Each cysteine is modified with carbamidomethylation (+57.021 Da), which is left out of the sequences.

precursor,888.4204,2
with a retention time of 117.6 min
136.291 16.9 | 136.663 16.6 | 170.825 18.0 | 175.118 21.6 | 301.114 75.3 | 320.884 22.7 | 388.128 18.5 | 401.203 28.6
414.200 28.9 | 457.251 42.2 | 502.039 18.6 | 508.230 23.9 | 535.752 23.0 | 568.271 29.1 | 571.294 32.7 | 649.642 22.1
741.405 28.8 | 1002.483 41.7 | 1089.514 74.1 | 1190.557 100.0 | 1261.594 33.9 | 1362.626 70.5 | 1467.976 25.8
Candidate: GDQLTATSTCGLNGPQR
Probability correct: 0.99
Theoretical neutral mass: 1774.8268 Da | Share of listed intensity explained: 71% | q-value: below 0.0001 | Observed mass: 1774.826 Da
Explained peaks:
y1 175.118
b3 301.114
b4 414.200
y4 457.251
b6-H2O 568.271
y5 571.294
y7 741.405
y9 1002.483
y10 1089.514
y11 1190.557
y12 1261.594
y13 1362.626

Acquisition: Organism: Trichoplax sp. H2. Experimental condition: material: whole animals. Cleavage enzyme: trypsin. Fragment spectra were generated by HCD and measured on Q Exactive.